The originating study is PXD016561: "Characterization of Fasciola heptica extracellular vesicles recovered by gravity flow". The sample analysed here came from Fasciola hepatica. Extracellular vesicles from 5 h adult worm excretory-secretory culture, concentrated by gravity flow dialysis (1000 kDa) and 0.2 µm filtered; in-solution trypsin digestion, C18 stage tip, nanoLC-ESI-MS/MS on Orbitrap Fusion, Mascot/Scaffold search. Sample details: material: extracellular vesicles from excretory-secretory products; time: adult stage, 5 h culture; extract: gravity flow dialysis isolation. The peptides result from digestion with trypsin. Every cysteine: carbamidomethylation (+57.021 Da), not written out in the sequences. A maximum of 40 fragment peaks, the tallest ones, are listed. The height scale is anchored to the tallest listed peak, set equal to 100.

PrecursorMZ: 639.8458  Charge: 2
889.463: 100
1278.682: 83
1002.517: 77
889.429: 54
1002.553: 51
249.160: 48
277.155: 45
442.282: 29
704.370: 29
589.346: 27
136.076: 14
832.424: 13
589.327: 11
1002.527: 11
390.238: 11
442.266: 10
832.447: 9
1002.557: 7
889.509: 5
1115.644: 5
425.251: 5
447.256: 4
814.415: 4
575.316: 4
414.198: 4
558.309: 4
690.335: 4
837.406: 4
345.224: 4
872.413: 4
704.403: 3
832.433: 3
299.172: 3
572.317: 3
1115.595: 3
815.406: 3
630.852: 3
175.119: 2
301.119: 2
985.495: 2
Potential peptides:
1) YLLGQDFPGIR (99%)
Formula: C60H91N15O16 | Precursor mass error: +0.2 ppm | Bond coverage: 9 of 10 | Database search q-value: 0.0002 | Source protein: Receptor Mediated Endocytosis (D915_007309, A0A4E0R247) | Location: 75-85 | Stretches of unproven order: G9-I10
Annotation: 136.076 = immonium Y, 175.119 = y1, 249.160 = a2, 277.155 = b2, 299.172 = int. LGQ, 345.224 = y3, 390.238 = b3, 414.198 = int. LGQD, 425.251 = y4-NH3, 442.282 = y4, 447.256 = b4, 558.309 = y10^2, 572.317 = y5-NH3, 575.316 = b5, 589.346 = y5, 630.852 = p-H2O^2, 690.335 = b6, 704.370 = y6, 814.415 = y7-H2O, 815.406 = y7-NH3, 832.433 = y7, 837.406 = b7, 872.413 = y8-NH3, 889.463 = y8, 985.495 = y9-NH3, 1002.527 = y9, 1278.682 = p